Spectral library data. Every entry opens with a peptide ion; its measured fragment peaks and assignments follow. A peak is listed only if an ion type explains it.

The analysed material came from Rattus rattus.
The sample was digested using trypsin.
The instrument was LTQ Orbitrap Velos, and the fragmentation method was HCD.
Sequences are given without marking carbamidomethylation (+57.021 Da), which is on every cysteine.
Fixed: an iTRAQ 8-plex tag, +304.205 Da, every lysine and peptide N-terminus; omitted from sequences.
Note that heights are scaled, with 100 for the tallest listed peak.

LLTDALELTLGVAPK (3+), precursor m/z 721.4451
[102.0551,14] [imm E]
[129.1023,7] [int(GV-CO)]
[157.0976,4] [int(GV)]
[171.1130,3] [int(LG)]
[185.1290,2] [int(AL)]
[187.1439,13] [int(LT-CO)]
[197.1286,14] [int(LT-H2O)]
[215.1386,18] [int(LT)]
[217.0814,5] [int(TD)]
[225.1234,15] [int(LE-H2O)]
[243.1342,12] [int(LE)]
[254.1487,2] [int(TLG-H2O)]
[270.1814,3] [int(LGV)]
[272.1604,6] [int(TLG)]
[274.6877,15] [y2++]
[288.1194,6] [int(TDA)]
[305.2088,12] [tag ion]
[390.2962,5] [a1]
[418.2936,58] [b1]
[451.3147,39] [y1]
[503.3850,4] [a2]
[530.3594,4] [y2-H2O]
[531.3768,32] [b2]
[548.3677,83] [y2]
[614.4167,6] [b3-H2O]
[619.4034,16] [y3]
[632.4240,8] [b3]
[718.4679,3] [y4]
[747.4525,75] [b4]
[775.4933,10] [y5]
[790.4954,6] [a5]
[800.4778,3] [b5-H2O]
[818.4889,100] [b5]
[903.5795,6] [a6]
[931.5734,46] [b6]
[1032.6167,3] [a7]
[1060.6162,50] [b7]
[1256.7411,5] [b9-H2O]
Est. probability: 99%